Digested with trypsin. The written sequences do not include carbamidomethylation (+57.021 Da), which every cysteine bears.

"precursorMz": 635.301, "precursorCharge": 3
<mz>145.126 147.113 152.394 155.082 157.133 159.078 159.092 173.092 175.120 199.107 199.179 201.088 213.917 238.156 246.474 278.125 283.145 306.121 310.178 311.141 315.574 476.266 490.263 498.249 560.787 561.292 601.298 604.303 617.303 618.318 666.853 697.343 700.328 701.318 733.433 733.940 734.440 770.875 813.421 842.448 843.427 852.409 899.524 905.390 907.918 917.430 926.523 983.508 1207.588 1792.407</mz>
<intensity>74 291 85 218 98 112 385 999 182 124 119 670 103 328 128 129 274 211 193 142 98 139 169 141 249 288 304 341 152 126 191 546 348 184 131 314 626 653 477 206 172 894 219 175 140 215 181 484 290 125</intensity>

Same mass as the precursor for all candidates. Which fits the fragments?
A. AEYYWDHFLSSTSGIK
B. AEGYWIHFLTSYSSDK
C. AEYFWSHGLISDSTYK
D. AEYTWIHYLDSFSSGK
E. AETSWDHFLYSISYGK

Choose C, AEYFWSHGLISDSTYK. A count of matched b and y ions gives 4 for A, 3 for B, 10 for C, 4 for D and 3 for E.

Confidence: 99%
Explained peaks:
y1: 147.113
y2: 310.178
y9: 983.508
y10^2: 560.787
y11: 1207.588
y11^2: 604.303
y12^2: 697.343
y13^2: 770.875
y14^2: 852.409
b2: 201.088
y15-H2O^2: 907.918
a2: 173.092
int(YF-CO): 283.145
int(YF): 311.141
Imm-W: 159.092
y10^2 iso1: 561.292